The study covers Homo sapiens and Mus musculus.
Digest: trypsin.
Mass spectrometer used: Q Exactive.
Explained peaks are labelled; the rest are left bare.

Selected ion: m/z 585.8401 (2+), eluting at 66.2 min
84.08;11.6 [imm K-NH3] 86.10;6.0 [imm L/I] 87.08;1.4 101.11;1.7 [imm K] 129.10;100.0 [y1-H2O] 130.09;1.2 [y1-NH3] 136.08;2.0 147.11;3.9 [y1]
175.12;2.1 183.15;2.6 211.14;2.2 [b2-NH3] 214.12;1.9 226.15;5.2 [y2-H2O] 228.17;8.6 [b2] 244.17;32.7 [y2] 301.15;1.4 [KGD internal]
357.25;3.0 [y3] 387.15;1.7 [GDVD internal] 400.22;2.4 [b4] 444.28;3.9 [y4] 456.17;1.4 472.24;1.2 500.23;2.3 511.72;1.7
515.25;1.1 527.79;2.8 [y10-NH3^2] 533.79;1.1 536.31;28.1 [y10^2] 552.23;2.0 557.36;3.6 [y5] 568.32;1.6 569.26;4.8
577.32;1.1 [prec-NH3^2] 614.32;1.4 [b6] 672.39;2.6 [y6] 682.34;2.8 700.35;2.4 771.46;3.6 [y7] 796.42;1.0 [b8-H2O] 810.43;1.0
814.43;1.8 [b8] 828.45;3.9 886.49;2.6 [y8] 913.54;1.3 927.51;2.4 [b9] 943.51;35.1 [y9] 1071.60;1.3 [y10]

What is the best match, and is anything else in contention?
VKGDVDISLPK
ID confidence: 95%

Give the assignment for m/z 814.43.
The signal at m/z 814.43 is annotated b8: the first 8 residues (VKGDVDIS), charge 1+.

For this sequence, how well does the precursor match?
Theoretical m/z 585.8401; mass error 0.0 ppm.

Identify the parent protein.
Neuroblast differentiation-associated protein AHNAK (AHNAK, Q09666, Homo sapiens), residues 2977 to 2987; it is shared, with other genes numbering 1.